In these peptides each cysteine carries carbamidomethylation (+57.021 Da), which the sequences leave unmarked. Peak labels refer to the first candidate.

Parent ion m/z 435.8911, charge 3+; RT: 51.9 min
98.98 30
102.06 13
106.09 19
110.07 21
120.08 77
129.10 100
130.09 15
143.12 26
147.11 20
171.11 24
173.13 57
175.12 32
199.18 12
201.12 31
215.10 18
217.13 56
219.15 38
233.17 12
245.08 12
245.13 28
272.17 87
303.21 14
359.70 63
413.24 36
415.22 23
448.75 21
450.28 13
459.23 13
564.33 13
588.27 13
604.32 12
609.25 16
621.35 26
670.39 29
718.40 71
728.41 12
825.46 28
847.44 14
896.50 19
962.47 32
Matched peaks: 175.12 is y1 +R, 303.21 is y2 +K, 450.28 is y3 +F, 564.33 is y4 +N, 621.35 is y5 +G, 718.40 is y6 +P, 359.70 is y6(2+), 847.44 is y7 +E, 962.47 is y8 +D, 245.13 is b2 +PF, 459.23 is b4 +VD, 588.27 is b5 +E, 604.32 is y5-NH3, 415.22 is y7-H2O(2+), 217.13 is a2, 215.10 is internal VD, 245.08 is internal DE, 102.06 is imm E, 120.08 is imm F
Assignment: PFVDEPGNFKR (confidence 0.99)
Mods: none | Chemical formula: C60H88N16O17 | Mass error: +0.1 ppm | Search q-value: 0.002 | From protein: Phosphopentomutase (deoB, A0ABN3ZCT4) | Residues: 200-210 | Species: Bacillus atrophaeus | Order not fixed by the main ion series: P1-F2

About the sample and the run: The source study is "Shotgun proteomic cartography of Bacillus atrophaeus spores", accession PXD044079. The biological source of the sample is Bacillus atrophaeus ATCC 9372. Sample details: strain: ATCC 9372; material: spores; extract: SDS-PAGE single band, trypsin digest. Protease for the digest: trypsin. Instrument used: Q Exactive HF.